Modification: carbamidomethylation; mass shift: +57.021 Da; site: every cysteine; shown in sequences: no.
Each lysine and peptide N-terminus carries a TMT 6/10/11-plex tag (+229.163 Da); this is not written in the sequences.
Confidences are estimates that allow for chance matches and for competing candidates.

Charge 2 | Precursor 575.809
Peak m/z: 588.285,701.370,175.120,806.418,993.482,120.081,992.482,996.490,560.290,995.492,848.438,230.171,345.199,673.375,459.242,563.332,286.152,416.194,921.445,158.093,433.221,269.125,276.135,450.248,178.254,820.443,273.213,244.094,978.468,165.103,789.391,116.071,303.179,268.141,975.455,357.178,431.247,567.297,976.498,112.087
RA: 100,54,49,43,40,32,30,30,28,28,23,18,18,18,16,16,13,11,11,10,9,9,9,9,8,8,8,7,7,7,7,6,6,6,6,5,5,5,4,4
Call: DNEIFQR, near certain, 99%
Modifications: only the fixed ones
Molecular formula: C47[13C]4H80N13[15N]O16
Explained intensity: 72%
Backbone bonds with an ion: 6 of 6
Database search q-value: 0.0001
Protein: FAD:protein FMN transferase (Dhaf_1504, B8FP31)
Taxon: Desulfitobacterium hafniense
Neutral mass: 1149.603 Da
Fragment assignments: y1 175.120, y2 303.179, y3 450.248, y4 563.332, y6 806.418, b1 345.199, b2 459.242, b3 588.285, b4 701.370, b5 848.438, b6 976.498, y1-NH3 158.093, y2-NH3 286.152, y3-NH3 433.221, y6-NH3 789.391, a2 431.247, a3 560.290, a4 673.375, a5 820.443, precursor-NH3++ 567.297, internal-NE 244.094, internal-FQ 276.135, internal-NEI 357.178, immonium R-NH3 112.087, immonium F 120.081, intact tag 230.171

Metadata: Organism: Desulfitobacterium hafniense DCB-2. Sample conditions: strain: DCB-2; material: cells; extract: OFF-Gel peptide fraction; fraction: 01. The enzyme used for digestion was trypsin. Fragmentation: HCD; instrument: Orbitrap Fusion Lumos.